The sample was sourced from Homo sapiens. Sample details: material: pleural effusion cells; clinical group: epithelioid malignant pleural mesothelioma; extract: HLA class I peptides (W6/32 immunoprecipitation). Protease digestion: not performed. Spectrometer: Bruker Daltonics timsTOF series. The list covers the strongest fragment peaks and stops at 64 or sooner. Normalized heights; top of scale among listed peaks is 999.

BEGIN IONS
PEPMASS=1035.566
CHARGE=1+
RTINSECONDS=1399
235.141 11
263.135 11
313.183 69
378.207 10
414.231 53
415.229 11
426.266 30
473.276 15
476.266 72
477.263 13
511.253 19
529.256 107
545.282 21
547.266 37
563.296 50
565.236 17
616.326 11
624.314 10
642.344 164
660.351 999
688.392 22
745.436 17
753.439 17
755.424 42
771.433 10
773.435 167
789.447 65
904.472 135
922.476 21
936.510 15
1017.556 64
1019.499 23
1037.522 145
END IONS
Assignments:
476.27,y4
563.30,y5 +S
660.35,y6 +P
773.44,y7 +I
936.51,y8 +Y
263.14,b2 +VY
473.28,b4 +IP
688.39,b6 +SK
789.45,b7 +T
904.47,b8 +D
545.28,y5-18
642.34,y6-18
755.42,y7-18
771.43,b7-18
235.14,a2
1017.56,prec-18
313.18,PSK internal
414.23,PSKT internal
426.27,IPSK internal
529.26,PSKTD internal
415.23,PSKT internal isotope
477.26,y4 isotope
Best match: VYIPSKTDL
Confidence: 0.99
Mods: none
Elemental formula: C48H78N10O15
Cleavages seen: 8 of 8
Precursor neutral mass: 1034.559 Da
Residues the ladder does not order: none